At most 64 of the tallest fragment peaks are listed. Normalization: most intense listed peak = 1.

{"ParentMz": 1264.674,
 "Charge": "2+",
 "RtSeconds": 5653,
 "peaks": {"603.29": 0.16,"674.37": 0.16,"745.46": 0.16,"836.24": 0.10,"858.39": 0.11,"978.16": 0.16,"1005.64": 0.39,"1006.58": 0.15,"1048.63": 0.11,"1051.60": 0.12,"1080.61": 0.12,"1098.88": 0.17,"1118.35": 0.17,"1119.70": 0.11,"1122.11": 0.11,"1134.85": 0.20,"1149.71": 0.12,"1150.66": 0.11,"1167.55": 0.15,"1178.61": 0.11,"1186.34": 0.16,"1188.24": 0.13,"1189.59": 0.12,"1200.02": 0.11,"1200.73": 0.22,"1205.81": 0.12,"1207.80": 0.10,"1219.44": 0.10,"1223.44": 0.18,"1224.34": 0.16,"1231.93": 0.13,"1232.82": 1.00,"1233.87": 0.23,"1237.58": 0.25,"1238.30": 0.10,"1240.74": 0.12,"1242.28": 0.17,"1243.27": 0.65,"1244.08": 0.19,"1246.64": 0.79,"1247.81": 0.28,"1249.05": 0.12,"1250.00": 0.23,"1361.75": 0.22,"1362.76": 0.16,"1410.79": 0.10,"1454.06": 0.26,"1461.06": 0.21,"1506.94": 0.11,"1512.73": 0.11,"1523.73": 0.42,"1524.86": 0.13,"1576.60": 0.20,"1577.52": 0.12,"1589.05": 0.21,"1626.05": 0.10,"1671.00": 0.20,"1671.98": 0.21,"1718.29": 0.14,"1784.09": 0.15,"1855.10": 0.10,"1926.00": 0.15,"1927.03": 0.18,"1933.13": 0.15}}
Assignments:
603.29 y6
674.37 y7
745.46 y8
858.39 y9
1005.64 y10
1006.58 y10 13C
1048.63 y19++
1051.60 b9-NH3
1134.85 y21++ or b21++
1149.71 b10-H2O
1167.55 b10
1246.64 y12
1247.81 y12 13C
1361.75 y13
1362.76 y13 13C
1410.79 b12
1461.06 y14
1523.73 b13
1524.86 b13 13C
1589.05 y15
1671.00 b14
1671.98 b14 13C
1784.09 b15
1855.10 b16
1926.00 b17
1927.03 b17 13C
1933.13 y18
Peptide candidates:
1. IFATYSQEQVDKIFLAASLAANK, probability 0.99
Modifications: none
Formula: C116H182N28O35
Calculated mass: 2527.3322 Da
Bonds covered: 12 of 22
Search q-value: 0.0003
Order not shown by the fragments: I1-T4, S6-E8, S18-K23

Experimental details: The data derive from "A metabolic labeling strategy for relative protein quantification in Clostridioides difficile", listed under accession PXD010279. Sample: Clostridioides difficile 630. Experimental condition: strain: 630Δerm; material: cells; extract: cytosolic protein fraction; medium: brain heart infusion (BHI) complex medium; time: late exponential phase; internal standard: 15N-labelled cells grown on 15N-CDCM. The digest was prepared with trypsin. The instrument in this experiment was LTQ Orbitrap Velos; ions were fragmented by CID. Fragments were measured at unit resolution, so match them within 0.5 m/z.